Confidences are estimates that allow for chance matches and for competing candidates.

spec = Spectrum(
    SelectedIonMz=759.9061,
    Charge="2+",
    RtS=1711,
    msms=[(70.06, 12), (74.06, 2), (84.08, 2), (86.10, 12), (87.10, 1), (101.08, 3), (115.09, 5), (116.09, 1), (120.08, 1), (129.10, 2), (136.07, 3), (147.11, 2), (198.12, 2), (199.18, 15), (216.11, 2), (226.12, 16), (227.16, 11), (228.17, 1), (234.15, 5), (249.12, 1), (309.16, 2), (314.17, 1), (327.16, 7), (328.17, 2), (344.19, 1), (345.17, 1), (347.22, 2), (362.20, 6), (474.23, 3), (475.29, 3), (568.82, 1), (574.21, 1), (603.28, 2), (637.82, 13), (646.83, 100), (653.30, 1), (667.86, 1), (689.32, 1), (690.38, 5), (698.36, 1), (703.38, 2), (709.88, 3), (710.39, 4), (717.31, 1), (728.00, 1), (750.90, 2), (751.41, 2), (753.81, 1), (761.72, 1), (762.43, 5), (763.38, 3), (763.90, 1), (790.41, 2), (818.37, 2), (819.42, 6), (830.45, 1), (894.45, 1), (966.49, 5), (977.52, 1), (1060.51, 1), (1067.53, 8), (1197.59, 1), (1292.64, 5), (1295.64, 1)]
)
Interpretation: LLPQTFEGGTIQSK (prob. 99%)
Formula: C68H111N17O22
Calculated mass: 1517.8090 Da
Precursor mass error: -7.4 ppm
Matched intensity: 75%
Backbone bonds with an ion: 10 of 13
From protein: OprD family porin (ICN73_05435, A0A7L9GJ04)
Location: 150-163
Protein's organism: Pseudomonas taiwanensis
Neutral mass: 1517.798 Da
Ion assignments: 147.11 y1, 234.15 y2, 362.20 y3, 475.29 y4, 690.38 y7, 819.42 y8, 966.49 y9, 1067.53 y10, 1292.64 y12, 646.83 y12^2+, 703.38 y13^2+, 129.10 y1-H2O, 344.19 y3-H2O, 345.17 y3-NH3, 637.82 y12-H2O^2+, 199.18 a2, 750.90 parent-H2O^2+, 751.41 parent-NH3^2+, 198.12 int(PQ-CO), 226.12 int(PQ), 474.23 int(PQTF), 603.28 int(PQTFE), 70.06 imm(P), 74.06 imm(T), 84.08 imm(K-NH3), 86.10 imm(L/I), 120.08 imm(F)

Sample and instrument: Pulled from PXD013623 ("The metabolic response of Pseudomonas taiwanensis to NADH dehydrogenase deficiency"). Organism: Pseudomonas taiwanensis. Recorded for this sample: strain: VLB120; material: cells. The sample was digested using trypsin. Spectra from 6550 iFunnel Q-TOF LC/MS.